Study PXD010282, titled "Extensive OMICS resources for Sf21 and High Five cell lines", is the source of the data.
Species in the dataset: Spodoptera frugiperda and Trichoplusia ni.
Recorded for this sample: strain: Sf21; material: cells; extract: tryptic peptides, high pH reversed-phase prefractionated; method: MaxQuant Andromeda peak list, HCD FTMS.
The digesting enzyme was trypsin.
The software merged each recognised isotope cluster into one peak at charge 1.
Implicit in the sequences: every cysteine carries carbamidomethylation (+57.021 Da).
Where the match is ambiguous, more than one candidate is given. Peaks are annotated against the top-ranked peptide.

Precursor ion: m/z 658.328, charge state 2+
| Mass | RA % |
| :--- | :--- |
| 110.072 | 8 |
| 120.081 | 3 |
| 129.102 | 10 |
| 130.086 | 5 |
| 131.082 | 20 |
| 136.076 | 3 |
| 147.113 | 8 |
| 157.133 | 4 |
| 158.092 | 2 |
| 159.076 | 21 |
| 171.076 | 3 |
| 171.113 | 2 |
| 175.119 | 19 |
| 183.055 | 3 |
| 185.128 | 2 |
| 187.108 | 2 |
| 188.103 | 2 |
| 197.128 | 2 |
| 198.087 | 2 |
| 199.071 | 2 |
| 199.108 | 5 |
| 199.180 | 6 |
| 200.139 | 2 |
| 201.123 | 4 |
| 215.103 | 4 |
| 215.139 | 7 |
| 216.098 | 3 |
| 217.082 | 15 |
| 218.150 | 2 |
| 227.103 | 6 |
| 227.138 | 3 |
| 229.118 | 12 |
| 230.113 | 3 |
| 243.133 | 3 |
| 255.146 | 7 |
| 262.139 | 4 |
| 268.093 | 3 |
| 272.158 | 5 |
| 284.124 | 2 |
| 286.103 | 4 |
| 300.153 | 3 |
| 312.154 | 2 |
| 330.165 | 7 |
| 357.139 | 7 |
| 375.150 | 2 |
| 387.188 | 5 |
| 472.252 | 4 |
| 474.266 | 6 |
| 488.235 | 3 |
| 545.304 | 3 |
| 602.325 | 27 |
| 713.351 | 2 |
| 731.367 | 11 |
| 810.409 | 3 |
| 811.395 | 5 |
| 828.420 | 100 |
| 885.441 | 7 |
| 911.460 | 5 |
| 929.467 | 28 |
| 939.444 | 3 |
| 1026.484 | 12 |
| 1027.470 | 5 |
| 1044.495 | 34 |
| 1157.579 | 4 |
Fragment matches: y1 at 175.119, y4 at 474.266, y5 at 545.304, y6 at 602.325, y7 at 731.367, y8 at 828.420, y9 at 929.467, y10 at 1044.495, y11 at 1157.579, b2 at 159.076, b3 at 272.158, b4 at 387.188, b5 at 488.235, y1-NH3 at 158.092, y7-H2O at 713.351, y8-H2O at 810.409, y8-NH3 at 811.395, y9-H2O at 911.460, y10-H2O at 1026.484, y10-NH3 at 1027.470, a2 at 131.082, AI-CO internal at 157.133, GL internal at 171.113, AI internal at 185.128, DT-H2O internal at 199.071, TP internal at 199.108, ID-CO internal at 201.123, LE-CO internal at 215.139, DT internal at 217.082, PE internal at 227.103, ID internal at 229.118, LE internal at 243.133, PEG internal at 284.124, AID internal at 300.153, IDT-H2O internal at 312.154, IDT internal at 330.165
Peptide call: SAIDTPEGAGLER
ID confidence: 99%
Also possible: n/a
Modifications: none; Calculated monoisotopic mass: 1314.6416 Da; Matched intensity: 77%; Bond coverage: 9 of 12; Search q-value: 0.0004; Residues the ladder does not order: S1-A2, G10-E12